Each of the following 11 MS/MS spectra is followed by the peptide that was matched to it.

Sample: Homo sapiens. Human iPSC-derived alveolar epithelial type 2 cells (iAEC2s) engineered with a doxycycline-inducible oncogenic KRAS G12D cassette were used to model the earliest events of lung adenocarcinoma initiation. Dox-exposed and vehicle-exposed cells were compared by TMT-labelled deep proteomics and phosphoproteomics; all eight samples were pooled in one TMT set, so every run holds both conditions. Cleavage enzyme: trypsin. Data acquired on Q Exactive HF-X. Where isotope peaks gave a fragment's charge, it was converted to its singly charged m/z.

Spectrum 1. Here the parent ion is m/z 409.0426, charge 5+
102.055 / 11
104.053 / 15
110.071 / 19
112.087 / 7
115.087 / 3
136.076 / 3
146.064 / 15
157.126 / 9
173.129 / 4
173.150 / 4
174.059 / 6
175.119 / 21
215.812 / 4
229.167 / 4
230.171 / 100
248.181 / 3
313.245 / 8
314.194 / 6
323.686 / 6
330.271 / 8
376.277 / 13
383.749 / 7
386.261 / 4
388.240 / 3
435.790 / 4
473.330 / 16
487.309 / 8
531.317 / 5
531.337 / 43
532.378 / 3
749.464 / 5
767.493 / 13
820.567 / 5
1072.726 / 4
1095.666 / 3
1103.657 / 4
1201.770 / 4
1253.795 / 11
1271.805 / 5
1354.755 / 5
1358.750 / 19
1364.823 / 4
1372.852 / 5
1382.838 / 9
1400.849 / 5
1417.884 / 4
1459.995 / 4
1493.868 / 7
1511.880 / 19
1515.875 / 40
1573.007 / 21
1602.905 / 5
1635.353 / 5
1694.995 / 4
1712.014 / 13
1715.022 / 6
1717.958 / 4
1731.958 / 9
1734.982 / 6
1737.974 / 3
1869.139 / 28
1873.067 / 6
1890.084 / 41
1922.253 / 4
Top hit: (ac)-MK(tmt)EEK(tmt)EHRPK(tmt) (confidence 0.99)
Fragment matches:
376.277	y1
473.330	y2
383.749	y4^2
174.059	b1
531.317	b2
749.464	y4-NH3
146.064	a1
102.055	immonium E
104.053	immonium M
110.071	immonium H
112.087	immonium R-NH3
230.171	cleaved tag

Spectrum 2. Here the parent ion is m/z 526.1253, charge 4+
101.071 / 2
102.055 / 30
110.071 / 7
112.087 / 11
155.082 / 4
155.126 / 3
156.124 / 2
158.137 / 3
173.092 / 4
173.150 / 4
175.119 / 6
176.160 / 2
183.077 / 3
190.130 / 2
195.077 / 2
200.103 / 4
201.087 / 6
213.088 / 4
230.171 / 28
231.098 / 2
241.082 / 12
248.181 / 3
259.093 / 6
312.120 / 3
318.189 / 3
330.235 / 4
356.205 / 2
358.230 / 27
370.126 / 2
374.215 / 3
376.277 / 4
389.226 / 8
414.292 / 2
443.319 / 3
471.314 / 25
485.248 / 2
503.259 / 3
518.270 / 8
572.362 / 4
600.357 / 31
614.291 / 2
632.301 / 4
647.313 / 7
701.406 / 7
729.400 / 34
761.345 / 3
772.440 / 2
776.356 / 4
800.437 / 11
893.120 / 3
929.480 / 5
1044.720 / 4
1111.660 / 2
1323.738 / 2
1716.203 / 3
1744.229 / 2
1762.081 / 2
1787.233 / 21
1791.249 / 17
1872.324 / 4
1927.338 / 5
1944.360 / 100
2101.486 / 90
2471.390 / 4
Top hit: (tmt)-IK(tmt)K(tmt)PIK(tmt)TK(tmt) (confidence 0.90)
Fragment matches:
376.277	y1
1044.720	y5
2101.486	precursor
230.171	cleaved tag

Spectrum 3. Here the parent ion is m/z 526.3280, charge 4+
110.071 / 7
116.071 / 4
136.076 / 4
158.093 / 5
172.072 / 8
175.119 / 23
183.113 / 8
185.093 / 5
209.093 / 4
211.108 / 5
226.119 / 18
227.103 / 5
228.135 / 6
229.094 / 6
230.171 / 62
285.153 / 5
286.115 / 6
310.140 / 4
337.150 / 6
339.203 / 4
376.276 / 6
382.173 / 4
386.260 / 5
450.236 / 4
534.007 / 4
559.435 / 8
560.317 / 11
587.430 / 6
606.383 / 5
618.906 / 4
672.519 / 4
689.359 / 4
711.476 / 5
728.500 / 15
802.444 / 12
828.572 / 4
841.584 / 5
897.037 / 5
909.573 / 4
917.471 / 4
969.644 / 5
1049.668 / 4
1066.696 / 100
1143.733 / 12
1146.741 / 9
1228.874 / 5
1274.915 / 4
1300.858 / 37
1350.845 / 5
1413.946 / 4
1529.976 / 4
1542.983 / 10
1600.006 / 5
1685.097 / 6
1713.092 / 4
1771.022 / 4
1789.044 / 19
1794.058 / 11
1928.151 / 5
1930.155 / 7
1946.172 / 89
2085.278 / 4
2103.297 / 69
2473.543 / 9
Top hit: (tmt)-K(tmt)LQK(tmt)DLEGLSQR (confidence 0.99)
Fragment matches:
175.119	y1
560.317	y5
689.359	y6
802.444	y7
917.471	y8
587.430	b1
828.572	b3
1300.858	b5
1413.946	b6
1542.983	b7
1600.006	b8
534.007	b8^3
1713.092	b9
158.093	y1-NH3
450.236	y8-H2O^2
559.435	a1
672.519	a2
1685.097	a9
230.171	cleaved tag

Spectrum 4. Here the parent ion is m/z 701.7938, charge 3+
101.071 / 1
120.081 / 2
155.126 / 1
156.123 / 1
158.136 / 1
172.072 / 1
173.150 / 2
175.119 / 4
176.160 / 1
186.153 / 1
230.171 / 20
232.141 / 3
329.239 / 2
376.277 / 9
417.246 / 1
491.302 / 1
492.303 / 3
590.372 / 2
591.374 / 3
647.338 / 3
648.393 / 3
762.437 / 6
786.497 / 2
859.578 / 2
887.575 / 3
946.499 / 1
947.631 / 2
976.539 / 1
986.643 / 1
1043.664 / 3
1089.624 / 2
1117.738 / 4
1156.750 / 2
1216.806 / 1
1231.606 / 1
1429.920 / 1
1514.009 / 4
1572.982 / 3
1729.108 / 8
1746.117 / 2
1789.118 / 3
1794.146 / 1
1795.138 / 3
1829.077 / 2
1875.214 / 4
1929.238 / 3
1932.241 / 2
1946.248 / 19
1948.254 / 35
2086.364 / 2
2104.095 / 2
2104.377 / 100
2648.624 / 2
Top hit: (tmt)-SK(tmt)GGVVGIK(tmt)VDK(tmt) (confidence 0.90)
Fragment matches:
376.277	y1
491.302	y2
590.372	y3
947.631	y4
1117.738	y6
1216.806	y7
1429.920	y10
887.575	b5
986.643	b6
1043.664	b7
1156.750	b8
1514.009	b9
859.578	a5
230.171	cleaved tag

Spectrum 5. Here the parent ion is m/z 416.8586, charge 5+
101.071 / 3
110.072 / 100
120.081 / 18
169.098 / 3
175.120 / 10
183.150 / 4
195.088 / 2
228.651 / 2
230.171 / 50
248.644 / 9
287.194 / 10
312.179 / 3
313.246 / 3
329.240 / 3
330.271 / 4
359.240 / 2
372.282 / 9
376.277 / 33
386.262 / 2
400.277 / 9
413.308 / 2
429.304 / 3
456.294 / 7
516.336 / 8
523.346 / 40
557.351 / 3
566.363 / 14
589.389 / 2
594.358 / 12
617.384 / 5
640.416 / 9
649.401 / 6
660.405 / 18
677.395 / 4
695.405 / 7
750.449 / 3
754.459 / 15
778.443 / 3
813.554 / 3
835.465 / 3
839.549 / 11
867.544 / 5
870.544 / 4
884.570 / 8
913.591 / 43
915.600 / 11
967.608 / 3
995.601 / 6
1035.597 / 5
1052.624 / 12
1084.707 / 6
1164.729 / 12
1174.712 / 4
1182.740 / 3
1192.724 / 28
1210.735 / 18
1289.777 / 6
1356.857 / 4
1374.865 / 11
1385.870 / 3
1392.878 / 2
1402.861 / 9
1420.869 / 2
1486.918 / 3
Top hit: (tmt)-GIGHTTGK(tmt)PLHFK(tmt) (confidence 0.99)
Fragment matches:
376.277	y1
523.346	y2
660.405	y3
870.544	y5
1385.870	y8
1486.918	y9
287.194	b1
400.277	b2
594.358	b4
695.405	b5
1210.735	b8
1420.869	b10
677.395	b5-H2O
778.443	b6-H2O
835.465	b7-H2O
1192.724	b8-H2O
1289.777	b9-H2O
1402.861	b10-H2O
372.282	a2
429.304	a3
566.363	a4
1182.740	a8
1392.878	a10
195.088	int GH
516.336	int TGK(tmt)
617.384	int TTGK(tmt)
110.072	immonium H
120.081	immonium F
230.171	cleaved tag

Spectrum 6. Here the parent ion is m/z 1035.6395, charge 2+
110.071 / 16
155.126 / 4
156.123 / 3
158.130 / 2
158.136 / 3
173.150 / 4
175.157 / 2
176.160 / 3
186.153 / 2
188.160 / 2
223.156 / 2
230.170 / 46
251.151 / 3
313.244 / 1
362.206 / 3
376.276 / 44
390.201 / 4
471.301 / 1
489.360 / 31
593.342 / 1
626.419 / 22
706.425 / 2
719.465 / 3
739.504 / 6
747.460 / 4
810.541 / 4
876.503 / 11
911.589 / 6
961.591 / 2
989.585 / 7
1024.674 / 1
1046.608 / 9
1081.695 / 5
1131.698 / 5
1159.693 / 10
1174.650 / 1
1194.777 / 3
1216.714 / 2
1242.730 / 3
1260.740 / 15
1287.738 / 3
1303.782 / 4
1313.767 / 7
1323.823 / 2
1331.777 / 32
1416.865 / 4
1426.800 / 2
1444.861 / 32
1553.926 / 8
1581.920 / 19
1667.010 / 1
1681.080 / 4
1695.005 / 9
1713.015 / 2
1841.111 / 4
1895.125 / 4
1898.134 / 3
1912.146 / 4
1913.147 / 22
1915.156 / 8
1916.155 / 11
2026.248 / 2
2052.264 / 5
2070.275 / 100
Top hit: (tmt)-C(cam)K(tmt)ELGITALHIK(tmt) (confidence 0.99)
Fragment matches:
376.276	y1
489.360	y2
626.419	y3
739.504	y4
810.541	y5
911.589	y6
1024.674	y7
1081.695	y8
1194.777	y9
1323.823	y10
1681.080	y11
390.201	b1
747.460	b2
876.503	b3
989.585	b4
1046.608	b5
1159.693	b6
1260.740	b7
1331.777	b8
1444.861	b9
1581.920	b10
1695.005	b11
1242.730	b7-H2O
1313.767	b8-H2O
362.206	a1
719.465	a2
961.591	a4
1131.698	a6
1303.782	a8
1416.865	a9
1553.926	a10
1667.010	a11
2070.275	precursor
223.156	int LH-CO
251.151	int LH
110.071	immonium H
230.170	cleaved tag

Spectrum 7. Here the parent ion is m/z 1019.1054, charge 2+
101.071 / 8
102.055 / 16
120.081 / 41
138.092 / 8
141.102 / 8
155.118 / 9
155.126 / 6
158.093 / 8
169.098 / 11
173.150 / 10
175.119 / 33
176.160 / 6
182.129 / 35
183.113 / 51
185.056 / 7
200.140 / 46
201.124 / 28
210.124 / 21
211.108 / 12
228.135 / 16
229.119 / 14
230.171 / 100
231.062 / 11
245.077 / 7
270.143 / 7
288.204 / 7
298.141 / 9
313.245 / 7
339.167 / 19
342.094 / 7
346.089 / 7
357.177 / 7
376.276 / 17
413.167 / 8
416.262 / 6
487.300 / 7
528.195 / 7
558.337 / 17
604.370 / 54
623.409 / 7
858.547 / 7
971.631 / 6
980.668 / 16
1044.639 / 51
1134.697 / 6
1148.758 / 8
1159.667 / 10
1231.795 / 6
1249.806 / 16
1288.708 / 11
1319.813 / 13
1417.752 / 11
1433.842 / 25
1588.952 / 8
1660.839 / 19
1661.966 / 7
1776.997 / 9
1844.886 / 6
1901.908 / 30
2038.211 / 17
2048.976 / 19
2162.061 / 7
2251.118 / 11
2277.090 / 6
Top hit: (tmt)-AAEK(tmt)LYLADPMK(tmt) (confidence 0.90)
Fragment matches:
376.276	y1
604.370	y3
858.547	b4
971.631	b5
1134.697	b6
1433.842	b9
102.055	immonium E
230.171	cleaved tag

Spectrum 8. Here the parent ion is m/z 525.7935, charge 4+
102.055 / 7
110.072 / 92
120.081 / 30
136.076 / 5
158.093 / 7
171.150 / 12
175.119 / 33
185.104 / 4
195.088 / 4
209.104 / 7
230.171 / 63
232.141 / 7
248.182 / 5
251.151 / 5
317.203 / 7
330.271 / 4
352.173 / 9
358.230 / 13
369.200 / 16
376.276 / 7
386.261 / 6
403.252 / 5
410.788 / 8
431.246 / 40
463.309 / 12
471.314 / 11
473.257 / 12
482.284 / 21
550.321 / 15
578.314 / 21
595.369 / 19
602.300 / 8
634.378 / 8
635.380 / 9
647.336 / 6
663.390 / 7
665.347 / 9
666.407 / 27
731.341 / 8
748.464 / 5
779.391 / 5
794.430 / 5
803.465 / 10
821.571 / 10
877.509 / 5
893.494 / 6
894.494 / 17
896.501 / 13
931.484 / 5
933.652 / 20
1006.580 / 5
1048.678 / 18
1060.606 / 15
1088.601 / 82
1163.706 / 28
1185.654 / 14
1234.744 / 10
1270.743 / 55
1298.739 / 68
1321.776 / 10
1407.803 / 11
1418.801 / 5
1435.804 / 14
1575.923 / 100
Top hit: (tmt)-SNFSNSADDIK(tmt)SK(tmt) (confidence 0.99)
Fragment matches:
376.276	y1
463.309	y2
410.788	y3^2
933.652	y4
1048.678	y5
1163.706	y6
1234.744	y7
1321.776	y8
317.203	b1
431.246	b2
578.314	b3
665.347	b4
779.391	b5
1418.801	y9-NH3
647.336	b4-H2O
403.252	a2
550.321	a3
120.081	immonium F
230.171	cleaved tag

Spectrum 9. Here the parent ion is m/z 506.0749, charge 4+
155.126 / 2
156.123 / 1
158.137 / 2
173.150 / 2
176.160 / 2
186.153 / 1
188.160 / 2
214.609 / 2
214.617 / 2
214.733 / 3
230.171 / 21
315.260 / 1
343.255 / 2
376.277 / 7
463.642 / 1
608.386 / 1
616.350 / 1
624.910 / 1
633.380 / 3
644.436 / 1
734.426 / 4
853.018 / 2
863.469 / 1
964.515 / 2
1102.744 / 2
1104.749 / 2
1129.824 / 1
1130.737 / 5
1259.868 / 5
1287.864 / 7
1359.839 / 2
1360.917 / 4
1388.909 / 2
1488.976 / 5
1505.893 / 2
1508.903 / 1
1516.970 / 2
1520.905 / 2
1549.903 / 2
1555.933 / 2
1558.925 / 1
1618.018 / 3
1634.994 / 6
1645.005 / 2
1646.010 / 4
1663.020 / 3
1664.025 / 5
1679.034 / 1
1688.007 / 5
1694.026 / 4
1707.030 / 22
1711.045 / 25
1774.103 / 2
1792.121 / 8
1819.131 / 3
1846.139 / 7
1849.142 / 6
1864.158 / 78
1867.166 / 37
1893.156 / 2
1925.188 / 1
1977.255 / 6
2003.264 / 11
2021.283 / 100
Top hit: (tmt)-LK(tmt)K(tmt)TETQEK(tmt) (confidence 0.90)
Fragment matches:
376.277	y1
633.380	y3
734.426	y4
863.469	y5
964.515	y6
1679.034	y8
343.255	b1
1287.864	b5
644.436	b5^2
1388.909	b6
463.642	b6^3
1516.970	b7
1646.010	b8
616.350	y3-NH3
315.260	a1
1259.868	a5
1360.917	a6
1488.976	a7
1618.018	a8
2021.283	precursor
230.171	cleaved tag

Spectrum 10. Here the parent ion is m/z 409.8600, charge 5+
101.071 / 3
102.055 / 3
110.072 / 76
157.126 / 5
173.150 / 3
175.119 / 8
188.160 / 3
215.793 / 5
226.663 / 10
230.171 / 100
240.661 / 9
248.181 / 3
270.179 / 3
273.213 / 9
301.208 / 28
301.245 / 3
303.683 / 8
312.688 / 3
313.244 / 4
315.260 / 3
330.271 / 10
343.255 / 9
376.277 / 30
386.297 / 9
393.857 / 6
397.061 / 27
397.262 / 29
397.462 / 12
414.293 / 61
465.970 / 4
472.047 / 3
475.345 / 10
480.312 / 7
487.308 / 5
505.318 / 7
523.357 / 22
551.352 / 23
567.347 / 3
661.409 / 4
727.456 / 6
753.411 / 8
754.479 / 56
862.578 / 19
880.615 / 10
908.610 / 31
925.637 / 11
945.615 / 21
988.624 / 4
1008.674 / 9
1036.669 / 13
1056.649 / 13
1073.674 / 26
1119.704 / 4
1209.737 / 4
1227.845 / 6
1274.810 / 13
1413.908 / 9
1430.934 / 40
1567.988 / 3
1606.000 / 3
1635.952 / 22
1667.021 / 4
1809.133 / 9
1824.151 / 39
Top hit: (tmt)-ALHK(tmt)QM(ox)K(tmt)EK(tmt) (confidence 0.99)
Fragment matches:
376.277	y1
505.318	y2
862.578	y3
301.208	b1
414.293	b2
551.352	b3
908.610	b4
1036.669	b5
487.308	y2-H2O
945.615	y4-CH4SO
1073.674	y5-CH4SO
1430.934	y6-CH4SO
1567.988	y7-CH4SO
1119.704	b6-CH4SO
1606.000	b8-CH4SO
273.213	a1
386.297	a2
523.357	a3
880.615	a4
1008.674	a5
397.061	precursor-CH4SO^5
101.071	immonium Q
102.055	immonium E
110.072	immonium H
230.171	cleaved tag
397.262	precursor-CH4SO^5 M+1
397.462	precursor-CH4SO^5 M+2

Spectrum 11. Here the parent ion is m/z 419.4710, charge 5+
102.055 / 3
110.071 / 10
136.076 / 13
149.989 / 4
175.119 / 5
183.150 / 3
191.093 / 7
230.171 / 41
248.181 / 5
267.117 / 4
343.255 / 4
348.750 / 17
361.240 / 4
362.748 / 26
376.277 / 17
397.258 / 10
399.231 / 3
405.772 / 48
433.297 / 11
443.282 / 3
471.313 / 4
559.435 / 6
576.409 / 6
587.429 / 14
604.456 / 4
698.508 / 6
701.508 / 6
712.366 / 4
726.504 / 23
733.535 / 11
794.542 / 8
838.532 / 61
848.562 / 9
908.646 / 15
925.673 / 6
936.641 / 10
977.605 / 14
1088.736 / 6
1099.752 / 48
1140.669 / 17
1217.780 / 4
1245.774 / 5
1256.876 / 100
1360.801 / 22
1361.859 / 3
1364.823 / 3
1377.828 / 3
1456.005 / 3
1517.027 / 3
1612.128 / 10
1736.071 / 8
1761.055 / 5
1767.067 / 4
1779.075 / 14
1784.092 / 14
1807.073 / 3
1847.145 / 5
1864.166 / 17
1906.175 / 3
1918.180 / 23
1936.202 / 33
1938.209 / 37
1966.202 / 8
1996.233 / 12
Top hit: (tmt)-K(tmt)RPIYEDK(tmt)K(tmt) (confidence 0.99)
Fragment matches:
376.277	y1
733.535	y2
848.562	y3
977.605	y4
1140.669	y5
587.429	b1
1245.774	b6
1360.801	b7
726.504	b2-NH3
936.641	b4-NH3
559.435	a1
1217.780	a6
102.055	immonium E
136.076	immonium Y
230.171	cleaved tag